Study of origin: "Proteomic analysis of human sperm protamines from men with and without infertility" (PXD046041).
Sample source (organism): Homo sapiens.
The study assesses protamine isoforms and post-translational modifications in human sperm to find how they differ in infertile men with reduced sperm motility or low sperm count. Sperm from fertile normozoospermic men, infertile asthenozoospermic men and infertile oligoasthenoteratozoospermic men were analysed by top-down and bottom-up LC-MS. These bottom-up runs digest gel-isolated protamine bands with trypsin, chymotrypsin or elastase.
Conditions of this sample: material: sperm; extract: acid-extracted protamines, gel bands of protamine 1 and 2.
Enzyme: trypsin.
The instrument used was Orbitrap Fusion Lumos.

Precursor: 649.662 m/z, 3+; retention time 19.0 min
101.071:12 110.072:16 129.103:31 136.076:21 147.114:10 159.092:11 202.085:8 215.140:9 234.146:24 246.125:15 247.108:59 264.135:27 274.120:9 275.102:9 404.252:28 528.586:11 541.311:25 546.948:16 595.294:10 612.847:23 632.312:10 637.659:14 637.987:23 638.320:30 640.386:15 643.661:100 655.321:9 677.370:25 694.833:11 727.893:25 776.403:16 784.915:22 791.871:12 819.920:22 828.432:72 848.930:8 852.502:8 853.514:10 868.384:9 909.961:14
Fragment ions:
y1 +K	147.114
y2 +S	234.146
y4 +GL	404.252
y5 +H	541.311
y6 +V	640.386
y10^2	612.847
y11^2 +E	677.370
y12^2 +T	727.893
y13^2 +N	784.915
y14^2 +S	828.432
y15^2 +Y	909.961
y1-H2O	129.103
y13-NH3^2	776.403
y14-NH3^2	819.920
b2-H2O	274.120
b2-NH3	275.102
b11-H2O^2	694.833
b13-H2O^2	791.871
a1	101.071
a2	264.135
p-H2O^3	643.661
internal-SN	202.085
Imm-H	110.072
Imm-Y	136.076
Imm-W	159.092
Sequences that fit:
1) QYSNTEERLWVHGLSK (confidence 0.99)
PTMs: none
Theoretical neutral mass: 1945.9646 Da
Explained intensity: 71%
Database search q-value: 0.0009
From protein: Semenogelin-1 (SEMG1, P04279)
Position in protein: 158-173
Observed mass: 1945.964 Da
Residues the ladder does not order: E7-W10, G13-L14